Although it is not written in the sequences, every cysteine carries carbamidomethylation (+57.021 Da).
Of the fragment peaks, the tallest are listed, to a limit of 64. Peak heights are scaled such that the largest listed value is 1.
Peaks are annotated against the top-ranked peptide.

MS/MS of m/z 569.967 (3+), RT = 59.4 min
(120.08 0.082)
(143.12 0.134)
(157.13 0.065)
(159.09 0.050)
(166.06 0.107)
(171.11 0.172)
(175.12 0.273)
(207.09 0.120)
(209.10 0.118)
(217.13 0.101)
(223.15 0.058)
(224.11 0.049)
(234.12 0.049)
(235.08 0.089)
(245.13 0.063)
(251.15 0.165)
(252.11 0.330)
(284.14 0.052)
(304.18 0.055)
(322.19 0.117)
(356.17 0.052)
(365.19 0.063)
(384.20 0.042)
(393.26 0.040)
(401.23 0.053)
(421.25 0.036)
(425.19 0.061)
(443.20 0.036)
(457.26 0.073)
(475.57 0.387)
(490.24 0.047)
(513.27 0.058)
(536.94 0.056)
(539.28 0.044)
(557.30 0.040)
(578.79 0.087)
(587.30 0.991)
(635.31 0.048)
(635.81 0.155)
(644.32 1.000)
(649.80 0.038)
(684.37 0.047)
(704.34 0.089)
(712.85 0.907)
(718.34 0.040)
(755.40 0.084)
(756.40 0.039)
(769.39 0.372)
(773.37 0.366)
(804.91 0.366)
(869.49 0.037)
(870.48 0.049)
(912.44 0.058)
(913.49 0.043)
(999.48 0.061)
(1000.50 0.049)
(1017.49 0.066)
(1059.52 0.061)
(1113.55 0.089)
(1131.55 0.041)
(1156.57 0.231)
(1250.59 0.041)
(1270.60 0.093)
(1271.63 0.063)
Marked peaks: y1 at 175.12, y3 at 490.24, y5 at 773.37, y8²⁺ at 587.30, y9²⁺ at 644.32, y10²⁺ at 712.85, y10³⁺ at 475.57, y11²⁺ at 769.39, y11³⁺ at 513.27, y12²⁺ at 804.91, y12³⁺ at 536.94, b2 at 171.11, b4 at 421.25, y6-NH3 at 912.44, y7-NH3 at 1059.52, y8-NH3 at 1156.57, y8-NH3²⁺ at 578.79, y9-NH3 at 1270.60, y9-H2O²⁺ at 635.31, y9-NH3²⁺ at 635.81, y10-NH3²⁺ at 704.34, a2 at 143.12, a4 at 393.26, internal PF-CO at 217.13, internal IH-CO at 223.15, internal HN-CO at 224.11, internal PF at 245.13, internal IH at 251.15, internal HN at 252.11, internal PW at 284.14, internal AIH at 322.19, internal IHN at 365.19, internal PFR at 401.23, F immonium at 120.08, W immonium at 159.09
Leading candidate: VAIHNPFRPWWER - confident, 99%
Monoisotopic mass: 1706.8794 Da | Explained intensity: 81% | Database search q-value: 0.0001 | Neutral mass: 1706.879 Da | Specificity: one end was not made by the enzyme | Order taken from the database: P6-R8, P9-W10, W11-E12

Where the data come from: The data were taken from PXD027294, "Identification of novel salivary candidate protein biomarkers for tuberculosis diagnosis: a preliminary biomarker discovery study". The material is from Homo sapiens. Enzymatic digestion was performed using trypsin. Fragment spectra were generated by HCD and measured on Q Exactive.